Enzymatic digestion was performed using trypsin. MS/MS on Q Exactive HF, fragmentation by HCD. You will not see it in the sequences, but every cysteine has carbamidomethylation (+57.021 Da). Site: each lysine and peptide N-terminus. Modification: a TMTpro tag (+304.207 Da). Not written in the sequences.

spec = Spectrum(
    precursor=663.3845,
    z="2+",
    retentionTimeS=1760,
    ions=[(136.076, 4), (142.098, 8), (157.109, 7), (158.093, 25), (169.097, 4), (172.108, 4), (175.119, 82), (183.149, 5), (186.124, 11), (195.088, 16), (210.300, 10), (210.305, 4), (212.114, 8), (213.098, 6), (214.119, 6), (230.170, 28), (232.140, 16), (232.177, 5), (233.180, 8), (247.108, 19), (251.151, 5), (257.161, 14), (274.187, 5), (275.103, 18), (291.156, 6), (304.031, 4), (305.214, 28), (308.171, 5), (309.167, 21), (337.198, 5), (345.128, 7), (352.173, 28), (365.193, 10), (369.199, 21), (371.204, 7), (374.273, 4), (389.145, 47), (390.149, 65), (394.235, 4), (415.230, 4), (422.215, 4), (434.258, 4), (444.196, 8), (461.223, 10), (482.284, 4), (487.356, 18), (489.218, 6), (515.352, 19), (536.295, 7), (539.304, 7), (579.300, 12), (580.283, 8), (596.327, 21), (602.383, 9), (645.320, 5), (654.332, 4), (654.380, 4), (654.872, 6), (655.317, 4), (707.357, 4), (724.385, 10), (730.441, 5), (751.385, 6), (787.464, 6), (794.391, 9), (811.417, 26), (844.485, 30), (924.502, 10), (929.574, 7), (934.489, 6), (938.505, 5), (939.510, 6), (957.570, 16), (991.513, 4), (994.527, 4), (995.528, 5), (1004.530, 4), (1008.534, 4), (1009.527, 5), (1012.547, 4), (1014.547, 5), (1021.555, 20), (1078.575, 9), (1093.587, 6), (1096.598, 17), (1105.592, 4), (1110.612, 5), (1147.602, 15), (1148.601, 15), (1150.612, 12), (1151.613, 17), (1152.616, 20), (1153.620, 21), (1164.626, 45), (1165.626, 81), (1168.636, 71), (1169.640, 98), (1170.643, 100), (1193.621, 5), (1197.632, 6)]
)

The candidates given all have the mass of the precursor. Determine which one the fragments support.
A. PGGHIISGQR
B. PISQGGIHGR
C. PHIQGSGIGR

PISQGGIHGR, choice B. Matched b and y ion counts: 3 for A, 15 for B and 3 for C.

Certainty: 0.99
Ions assigned: [(175.119, "y(1)"), (844.485, "b(6)"), (305.214, "cleaved tag"), (352.173, "y(3)-17"), (811.417, "y(8)"), (158.093, "y(1)-17"), (369.199, "y(3)"), (596.327, "y(6)"), (515.352, "b(2)"), (487.356, "a(2)"), (957.570, "b(7)"), (232.140, "y(2)"), (579.300, "y(6)-17"), (724.385, "y(7)"), (924.502, "y(9)"), (365.193, "internal GGIH"), (794.391, "y(8)-17"), (602.383, "b(3)"), (929.574, "a(7)"), (157.109, "y(1)-18"), (539.304, "y(5)"), (654.872, "precursor-17(2+)"), (787.464, "b(5)"), (730.441, "b(4)"), (308.171, "internal GIH"), (707.357, "y(7)-17"), (482.284, "y(4)"), (654.380, "precursor-18(2+)"), (374.273, "a(1)")]